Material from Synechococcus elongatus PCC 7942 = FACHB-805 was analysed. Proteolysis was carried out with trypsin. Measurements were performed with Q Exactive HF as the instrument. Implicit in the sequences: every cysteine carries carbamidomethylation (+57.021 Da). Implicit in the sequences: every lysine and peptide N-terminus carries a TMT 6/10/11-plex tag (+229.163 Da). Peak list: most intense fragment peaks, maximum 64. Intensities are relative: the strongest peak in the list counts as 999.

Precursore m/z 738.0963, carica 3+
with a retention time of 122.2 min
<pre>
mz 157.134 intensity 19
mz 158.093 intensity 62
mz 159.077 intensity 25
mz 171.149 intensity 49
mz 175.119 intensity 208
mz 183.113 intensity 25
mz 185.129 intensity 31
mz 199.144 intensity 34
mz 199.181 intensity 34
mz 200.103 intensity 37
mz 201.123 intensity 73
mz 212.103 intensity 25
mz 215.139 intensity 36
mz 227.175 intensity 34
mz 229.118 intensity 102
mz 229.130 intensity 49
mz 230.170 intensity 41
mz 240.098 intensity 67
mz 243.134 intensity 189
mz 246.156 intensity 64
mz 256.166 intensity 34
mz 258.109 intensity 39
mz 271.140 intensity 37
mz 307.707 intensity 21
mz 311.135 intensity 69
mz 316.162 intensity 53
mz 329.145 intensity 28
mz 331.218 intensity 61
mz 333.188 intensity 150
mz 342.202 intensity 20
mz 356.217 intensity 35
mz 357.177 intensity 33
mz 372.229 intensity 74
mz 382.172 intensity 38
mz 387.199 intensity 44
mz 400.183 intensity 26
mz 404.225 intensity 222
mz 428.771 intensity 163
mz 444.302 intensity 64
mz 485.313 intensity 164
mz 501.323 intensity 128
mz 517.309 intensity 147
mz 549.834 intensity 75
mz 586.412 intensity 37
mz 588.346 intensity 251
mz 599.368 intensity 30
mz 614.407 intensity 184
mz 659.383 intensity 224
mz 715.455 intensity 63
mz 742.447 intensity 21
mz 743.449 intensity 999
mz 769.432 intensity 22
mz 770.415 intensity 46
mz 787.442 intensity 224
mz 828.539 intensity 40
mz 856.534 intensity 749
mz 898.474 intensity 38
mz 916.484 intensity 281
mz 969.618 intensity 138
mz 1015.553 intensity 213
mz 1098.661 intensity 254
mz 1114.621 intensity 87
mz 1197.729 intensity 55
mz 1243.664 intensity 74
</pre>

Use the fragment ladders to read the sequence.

With a charge of 3+, the precursor at m/z 738.0963 amounts to 2211.267 Da as a neutral molecule.

y ions, from the C-terminus, starting at water plus a proton (19.018):
y1 175.119: +156.101 = R
y2 246.156: +71.037 = A
y3 333.188: +87.032 = S
y4 404.225: +71.037 = A
y5 517.309: +113.084 = L/I
y6 588.346: +71.037 = A
y7 659.383: +71.037 = A
y8 787.442: +128.059 = Q
y9 916.484: +129.042 = E
y10 1015.553: +99.069 = V
y11 1114.621: +99.068 = V
y12 1243.664: +129.043 = E
The whole peptide (MH+) lies 968.61 above the last y ion, matching a gap, not read here

The b-ion series, read from the N-terminus, with a start of 1.007 (one proton):
b1 331.218: +330.211 = T with the terminal +229.16
b2 444.302: +113.084 = L/I
b3 501.323: +57.021 = G
b4 614.407: +113.084 = L/I
b5 743.449: +129.042 = E
b6 856.534: +113.085 = L/I
b7 969.618: +113.084 = L/I
b8 1098.661: +129.043 = E
b9 1197.729: +99.068 = V

Answer: the peptide is TIGLEIIEVVEQAAIASAR, with calculated mass 2211.268 Da. The mass differences alone cannot distinguish L from I.

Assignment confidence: confident
Marked peaks:
175.119 y1
246.156 y2
333.188 y3
404.225 y4
517.309 y5
588.346 y6
659.383 y7
787.442 y8
916.484 y9
1015.553 y10
1114.621 y11
1243.664 y12
331.218 b1
444.302 b2
501.323 b3
614.407 b4
743.449 b5
856.534 b6
969.618 b7
1098.661 b8
1197.729 b9
158.093 y1-NH3
229.130 y2-NH3
316.162 y3-NH3
387.199 y4-NH3
769.432 y8-H2O
770.415 y8-NH3
898.474 y9-H2O
586.412 a4
715.455 a5
828.539 a6
157.134 internal-AI-CO
159.077 internal-AS
171.149 internal-VV-CO
185.129 internal-AI
199.144 internal-VV
199.181 internal-II-CO
200.103 internal-QA
201.123 internal-EV-CO
215.139 internal-LE-CO
227.175 internal-II
229.118 internal-EV
240.098 internal-EQ-H2O
243.134 internal-LE
256.166 internal-AAI
258.109 internal-EQ
271.140 internal-QAA
311.135 internal-EQA-H2O
329.145 internal-EQA
342.202 internal-IEV
356.217 internal-LEI
357.177 internal-VEQ
400.183 internal-EQAA
230.170 tag ion